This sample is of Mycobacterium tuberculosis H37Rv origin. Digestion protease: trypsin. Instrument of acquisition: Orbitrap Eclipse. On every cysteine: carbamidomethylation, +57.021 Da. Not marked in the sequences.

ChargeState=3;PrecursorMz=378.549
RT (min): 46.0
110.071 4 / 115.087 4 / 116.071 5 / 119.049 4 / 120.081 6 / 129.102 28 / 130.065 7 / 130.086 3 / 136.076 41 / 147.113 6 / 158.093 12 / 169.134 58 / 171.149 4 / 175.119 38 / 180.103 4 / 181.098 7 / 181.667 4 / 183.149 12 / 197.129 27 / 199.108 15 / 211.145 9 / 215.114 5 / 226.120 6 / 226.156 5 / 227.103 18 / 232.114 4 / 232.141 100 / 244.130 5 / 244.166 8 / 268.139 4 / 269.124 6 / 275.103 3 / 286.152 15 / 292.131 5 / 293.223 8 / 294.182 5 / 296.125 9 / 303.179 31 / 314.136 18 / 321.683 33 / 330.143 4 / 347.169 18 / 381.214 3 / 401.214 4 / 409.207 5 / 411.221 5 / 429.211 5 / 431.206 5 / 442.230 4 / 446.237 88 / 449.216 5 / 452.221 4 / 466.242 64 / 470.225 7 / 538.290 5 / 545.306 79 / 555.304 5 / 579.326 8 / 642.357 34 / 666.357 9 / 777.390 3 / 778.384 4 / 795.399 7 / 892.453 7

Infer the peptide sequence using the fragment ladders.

The precursor has m/z 378.549 and charge 3+, which gives a neutral mass of 1132.625 Da.

From the C-terminus, the y series, with water plus one proton (19.018) as its origin:
y1 175.119: +156.101 = R
y2 303.179: +128.060 = Q
y3 466.242: +163.063 = Y
y4 579.326: +113.084 = L/I
y5 666.357: +87.031 = S
y6 795.399: +129.042 = E
y7 892.453: +97.054 = P
Beyond the last y ion, up to the whole peptide (MH+): 241.18 = perhaps K + L/I (order unknown)

Sequence with mass gaps: <gap 241.18>PESLYQR. L stands for leucine or isoleucine, which have the same mass.

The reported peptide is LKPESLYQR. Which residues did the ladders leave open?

241.18 Da is LK, whose residues add up to 241.179.
The whole peptide comes to 1132.624 Da, against 1132.625 measured.

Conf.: near certain
Ions assigned: imm(Y) 136.076, y1-NH3 158.093, y1 175.119, y2-NH3 286.152, internal PES-H2O 296.125, y2 303.179, internal PES 314.136, internal KPES 442.230, y3-NH3 449.216, y3 466.242, b5-NH3 538.290, y4 579.326, y5 666.357, y6-H2O 777.390, y6 795.399, y7 892.453
Probable second peptide in the scan: LPVVDGR (2+, m/z 378.22): b2 211.145, y2 232.141, y3 347.169, y4 446.237, y5 545.306, y6 642.357